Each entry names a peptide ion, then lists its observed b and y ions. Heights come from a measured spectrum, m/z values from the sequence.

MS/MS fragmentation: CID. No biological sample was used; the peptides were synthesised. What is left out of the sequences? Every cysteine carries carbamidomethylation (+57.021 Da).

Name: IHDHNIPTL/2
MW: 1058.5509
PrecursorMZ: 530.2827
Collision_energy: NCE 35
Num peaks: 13
233.150 5 y2
251.150 3 b2
330.202 67 y3
366.177 4 b3
414.212 14 b7²⁺
443.286 3 y4
464.735 28 b8²⁺
473.741 6 y8²⁺
503.236 2 b4
617.279 4 b5
730.363 100 b6
809.415 4 y7
827.416 4 b7

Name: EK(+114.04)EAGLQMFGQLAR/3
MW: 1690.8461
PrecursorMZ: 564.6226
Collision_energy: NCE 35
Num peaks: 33
175.119 5 y1
186.598 1 b2²⁺
244.153 2 y4²⁺
246.156 22 y2
251.119 2 b3²⁺
272.664 2 y5²⁺
315.148 1 b5²⁺
346.198 15 y6²⁺
359.240 10 y3
372.188 7 b2
411.718 24 y7²⁺
435.719 25 b7²⁺
475.747 13 y8²⁺
487.299 42 y4
501.230 56 b3
532.289 3 y9²⁺
544.320 100 y5
572.267 1 b4
574.774 34 b9²⁺
596.319 3 y11²⁺
603.285 11 b10²⁺
629.289 3 b5
660.840 2 y12²⁺
667.314 7 b11²⁺
691.389 52 y6
723.856 46 b12²⁺
742.373 11 b6
759.375 25 b13²⁺
781.909 10 y13²⁺
822.429 31 y7
870.432 14 b7
950.488 1 y8
1001.472 8 b8

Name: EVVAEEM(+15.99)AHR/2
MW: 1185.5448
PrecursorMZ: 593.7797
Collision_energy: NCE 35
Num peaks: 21
175.119 5 y1
229.118 19 b2
312.178 15 y2
328.187 10 b3
330.150 3 y5²⁺
383.215 13 y3
394.671 3 y6²⁺
399.224 5 b4
430.190 31 y7²⁺
479.724 100 y8²⁺
528.266 5 b5
529.258 8 y9²⁺
530.250 17 y4
657.309 3 b6
659.293 38 y5
788.336 46 y6
804.344 3 b7
859.373 72 y7
875.382 5 b8
958.441 28 y8
1012.440 16 b9

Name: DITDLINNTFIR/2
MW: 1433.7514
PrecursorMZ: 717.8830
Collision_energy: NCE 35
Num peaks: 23
229.118 2 b2
288.203 6 y2
330.166 3 b3
435.271 14 y3
445.193 7 b4
495.790 1 y8²⁺
536.319 13 y4
553.304 2 y9²⁺
558.277 23 b5
603.828 26 y10²⁺
650.362 100 y5
660.370 1 y11²⁺
671.361 32 b6
764.405 53 y6
785.404 6 b7
877.489 35 y7
899.447 8 b8
990.573 9 y8
1000.495 9 b9
1105.600 8 y9
1147.563 6 b10
1206.648 5 y10
1260.647 11 b11

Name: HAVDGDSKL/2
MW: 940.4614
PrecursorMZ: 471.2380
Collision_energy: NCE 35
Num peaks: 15
209.103 37 b2
260.197 4 y2
308.172 13 b3
347.229 85 y3
405.691 6 b8²⁺
423.199 25 b4
462.256 64 y4
480.220 3 b5
519.277 18 y5
595.247 100 b6
634.304 19 y6
682.279 37 b7
733.373 40 y7
804.410 14 y8
810.374 11 b8

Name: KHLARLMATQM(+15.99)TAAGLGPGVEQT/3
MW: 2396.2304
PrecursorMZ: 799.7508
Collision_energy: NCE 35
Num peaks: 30
248.124 2 y2
360.237 2 b6²⁺
377.167 4 y3
425.758 3 b7²⁺
461.276 3 b8²⁺
511.800 6 b9²⁺
575.829 2 b10²⁺
630.309 16 y6
649.347 4 b11²⁺
687.331 30 y7
699.871 4 b12²⁺
719.468 2 b6
735.389 16 b13²⁺
770.908 27 b14²⁺
850.508 1 b7
855.961 97 b16²⁺
857.436 37 y9
884.471 67 b17²⁺
921.545 1 b8
928.473 8 y10
932.998 2 b18²⁺
961.509 19 b19²⁺
999.511 2 y11
1010.004 2 y20²⁺
1011.043 100 b20²⁺
1066.546 6 y21²⁺
1075.564 71 b21²⁺
1100.558 1 y12
1135.075 2 y22²⁺
1139.593 12 b22²⁺

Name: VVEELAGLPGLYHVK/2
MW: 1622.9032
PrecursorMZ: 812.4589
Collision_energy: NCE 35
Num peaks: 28
246.181 1 y2
328.187 2 b3
383.240 11 y3
407.235 2 y7²⁺
457.229 7 b4
546.303 16 y4
570.313 11 b5
584.348 2 y11²⁺
641.350 18 b6
648.869 9 y12²⁺
659.388 5 y5
698.372 33 b7
713.390 16 y13²⁺
716.409 6 y6
739.406 2 b14²⁺
762.925 3 y14²⁺
908.509 3 b9
926.546 22 y8
965.530 3 b10
983.567 100 y9
1054.604 62 y10
1078.614 5 b11
1167.688 13 y11
1241.678 4 b12
1296.731 4 y12
1378.737 6 b13
1425.774 4 y13
1477.805 9 b14